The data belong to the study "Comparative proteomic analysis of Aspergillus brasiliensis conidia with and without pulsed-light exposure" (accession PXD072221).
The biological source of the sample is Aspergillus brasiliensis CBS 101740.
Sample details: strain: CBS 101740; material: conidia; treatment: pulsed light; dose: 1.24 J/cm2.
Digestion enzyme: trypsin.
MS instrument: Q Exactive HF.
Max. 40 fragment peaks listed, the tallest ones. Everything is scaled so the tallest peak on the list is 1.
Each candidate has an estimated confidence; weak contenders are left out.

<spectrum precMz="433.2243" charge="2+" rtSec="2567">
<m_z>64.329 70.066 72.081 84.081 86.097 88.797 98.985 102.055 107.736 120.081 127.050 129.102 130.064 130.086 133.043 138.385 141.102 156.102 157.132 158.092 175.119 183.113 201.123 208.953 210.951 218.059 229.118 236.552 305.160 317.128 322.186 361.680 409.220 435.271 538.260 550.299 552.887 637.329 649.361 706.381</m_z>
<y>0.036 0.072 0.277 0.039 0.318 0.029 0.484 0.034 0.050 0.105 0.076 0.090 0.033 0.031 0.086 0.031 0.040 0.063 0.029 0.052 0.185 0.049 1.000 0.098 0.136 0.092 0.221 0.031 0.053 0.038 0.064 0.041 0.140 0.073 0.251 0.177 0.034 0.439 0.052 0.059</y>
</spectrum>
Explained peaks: y1 +R = 175.119, y2 +F = 322.186, y3 +S = 409.220, y4 +E = 538.260, y5 +V = 637.329, b2 +DI = 229.118, y1-NH3 = 158.092, y2-NH3 = 305.160, a2 = 201.123, imm V = 72.081, imm L/I = 86.097, imm E = 102.055, imm F = 120.081
Peptide call: DIVESFR
Match confidence: secure, 99%
Modified residues: none
Theoretical neutral mass: 864.4341 Da
Bonds covered: 5 of 6
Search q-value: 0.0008
Protein: FAD/NAD(P)-binding domain-containing protein (ASPBRDRAFT_56657, A0A1L9UDZ1)
Residues: 103-109
Likely co-fragmented peptide: C(+57.02)GVDIFR (2+), giving b2 = 218.059, b3 = 317.128, y3 = 435.271, y4 = 550.299, y5 = 649.361